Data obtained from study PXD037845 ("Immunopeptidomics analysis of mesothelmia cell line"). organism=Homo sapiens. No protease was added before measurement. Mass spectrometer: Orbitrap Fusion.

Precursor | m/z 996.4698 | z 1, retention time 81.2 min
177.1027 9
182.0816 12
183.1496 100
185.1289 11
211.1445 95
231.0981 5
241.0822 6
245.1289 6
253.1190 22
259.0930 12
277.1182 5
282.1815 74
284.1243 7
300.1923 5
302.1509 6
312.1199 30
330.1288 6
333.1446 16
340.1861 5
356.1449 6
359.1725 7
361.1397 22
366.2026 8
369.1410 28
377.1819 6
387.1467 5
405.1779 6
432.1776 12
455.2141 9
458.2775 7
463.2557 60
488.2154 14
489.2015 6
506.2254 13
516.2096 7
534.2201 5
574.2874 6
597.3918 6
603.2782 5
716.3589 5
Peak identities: 182.08 y1, 231.10 a2, 253.12 y2, 259.09 b2, 282.18 internal-PLA, 302.15 internal-GFP, 330.13 b3, 366.20 y3, 369.14 b4-H2O, 405.18 internal-EAGF, 463.26 y4, 506.23 a5, 516.21 b5-H2O, 534.22 b5
Proposed peptide: EEAGFPLAY
Certainty: 99%
Alternatives: none
Modifications: none
Elemental formula: C47H65N9O15
Calculated monoisotopic mass: 995.4600 Da
Precursor error: +2.5 ppm
Matched intensity: 39%
Backbone bonds with an ion: 6 of 8
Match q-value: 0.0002
Source protein: N-acetyllactosaminide beta-1,6-N-acetylglucosaminyl-transferase (GCNT2, Q8N0V5)
Location: 91-99
Order not shown by the fragments: G4-F5